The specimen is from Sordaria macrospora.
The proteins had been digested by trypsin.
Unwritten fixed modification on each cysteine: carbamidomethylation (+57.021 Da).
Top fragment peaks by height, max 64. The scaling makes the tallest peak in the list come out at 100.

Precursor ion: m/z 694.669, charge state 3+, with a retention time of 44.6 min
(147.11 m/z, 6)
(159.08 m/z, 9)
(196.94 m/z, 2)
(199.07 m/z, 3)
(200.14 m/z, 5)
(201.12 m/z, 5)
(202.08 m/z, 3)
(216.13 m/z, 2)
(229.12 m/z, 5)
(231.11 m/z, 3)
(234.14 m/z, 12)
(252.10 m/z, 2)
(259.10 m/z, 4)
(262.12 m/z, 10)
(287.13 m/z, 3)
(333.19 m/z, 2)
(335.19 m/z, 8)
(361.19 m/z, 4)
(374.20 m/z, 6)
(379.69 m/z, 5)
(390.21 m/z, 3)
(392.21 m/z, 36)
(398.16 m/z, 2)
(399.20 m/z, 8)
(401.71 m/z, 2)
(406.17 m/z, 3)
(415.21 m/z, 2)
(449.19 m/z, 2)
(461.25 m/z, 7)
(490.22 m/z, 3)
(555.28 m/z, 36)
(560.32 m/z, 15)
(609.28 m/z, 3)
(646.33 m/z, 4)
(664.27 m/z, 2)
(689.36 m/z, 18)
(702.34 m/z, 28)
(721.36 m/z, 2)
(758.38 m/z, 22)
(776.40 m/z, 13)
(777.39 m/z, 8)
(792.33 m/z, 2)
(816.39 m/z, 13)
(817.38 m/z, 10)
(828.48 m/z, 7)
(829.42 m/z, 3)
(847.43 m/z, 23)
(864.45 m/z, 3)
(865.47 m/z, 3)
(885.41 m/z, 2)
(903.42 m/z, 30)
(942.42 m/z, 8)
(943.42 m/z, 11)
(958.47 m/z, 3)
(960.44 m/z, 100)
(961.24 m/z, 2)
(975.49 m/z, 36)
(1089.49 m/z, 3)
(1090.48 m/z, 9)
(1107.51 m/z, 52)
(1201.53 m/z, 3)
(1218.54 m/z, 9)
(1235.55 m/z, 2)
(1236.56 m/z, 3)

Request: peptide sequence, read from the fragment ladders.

Given a precursor m/z of 694.669 and a charge of 3+, the neutral mass equals 2080.985 Da.

y ladder, starting at 19.018 for water plus a proton, read from the C-terminus:
y1 147.11: +128.09 = K
y2 234.14: +87.03 = S
y3 335.19: +101.05 = T
y4 392.21: +57.02 = G
y5 555.28: +163.07 = Y
y6 702.34: +147.06 = F
y7 816.39: +114.05 = N
y8 903.42: +87.03 = S
y9 960.44: +57.02 = G
y10 1107.51: +147.07 = F
Step from the last y ion to MH+: 974.48 = a stretch of undetermined residues

From a start of one proton (1.007), the b ions read from the N-terminal end:
b2 200.14: +199.13 = tentatively A + K, order unknown
b? 461.25: +261.11 = tentatively F + N, order unknown
b? 560.32: +99.07 = V
b? 689.36: +129.04 = E
b? 776.40: +87.04 = S
b? 847.43: +71.03 = A
b? 975.49: +128.06 = Q

Result: (199.13 Da)(261.11 Da)VESAQFGSNFYGTSK, incomplete where a mass is shown.

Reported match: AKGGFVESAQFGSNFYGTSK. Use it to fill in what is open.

Gap 199.13 -> AK (199.132)
Gap 261.11 -> GGF (261.111)
Its calculated mass is 2080.985 Da, and the precursor gives 2080.985.

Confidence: 99%
Peak labels: y1 (147.11) | int(SA) (159.08) | b2 (200.14) | int(VE-CO) (201.12) | int(SN) (202.08) | y2-H2O (216.13) | int(VE) (229.12) | y2 (234.14) | int(GSN) (259.10) | int(NF) (262.12) | int(SAQ) (287.13) | y3 (335.19) | int(GGFV) (361.19) | y4-H2O (374.20) | b8-H2O^2+ (379.69) | int(KGGF) (390.21) | y4 (392.21) | int(FGSN) (406.17) | b9-H2O^2+ (415.21) | b5 (461.25) | y5 (555.28) | b6 (560.32) | y11-H2O^2+ (609.28) | b7 (689.36) | y6 (702.34) | b8-H2O (758.38) | b8 (776.40) | y7 (816.39) | b9-H2O (829.42) | b9 (847.43) | y8-H2O (885.41) | y8 (903.42) | y9-H2O (942.42) | y9-NH3 (943.42) | b10-NH3 (958.47) | y9 (960.44) | b10 (975.49) | y10-H2O (1089.49) | y10-NH3 (1090.48) | y10 (1107.51) | y11-NH3 (1218.54) | y11 (1235.55) | y11 13C (1236.56)